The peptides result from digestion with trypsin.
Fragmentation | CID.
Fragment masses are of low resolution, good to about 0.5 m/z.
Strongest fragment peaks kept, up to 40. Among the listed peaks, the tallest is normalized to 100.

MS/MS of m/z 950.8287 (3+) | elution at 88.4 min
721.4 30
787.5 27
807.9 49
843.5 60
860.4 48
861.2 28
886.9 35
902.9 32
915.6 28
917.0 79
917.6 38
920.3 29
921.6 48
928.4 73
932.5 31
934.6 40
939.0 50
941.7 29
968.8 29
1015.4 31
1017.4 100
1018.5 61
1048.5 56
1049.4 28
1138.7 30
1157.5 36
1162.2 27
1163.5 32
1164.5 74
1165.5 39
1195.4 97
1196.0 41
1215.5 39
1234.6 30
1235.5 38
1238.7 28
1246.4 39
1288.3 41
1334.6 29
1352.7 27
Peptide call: AGLSLKDMDLIDVNEAFAPQFLSVQK as its M+1 isotope
Estimated confidence: 80%
Neutral mass: 2849.464 Da (M+1 peak)
Marked peaks:
mz,ion
721.4,y6
1164.5,y10
1235.5,y11
1157.5,b11
807.9,b15^2
843.5,b16^2
917.0,b17^2
1138.7,b21^2
1195.4,b22^2
1238.7,b23^2
1288.3,b24^2
1017.4,y9 or y18^2
1165.5,y10 M+1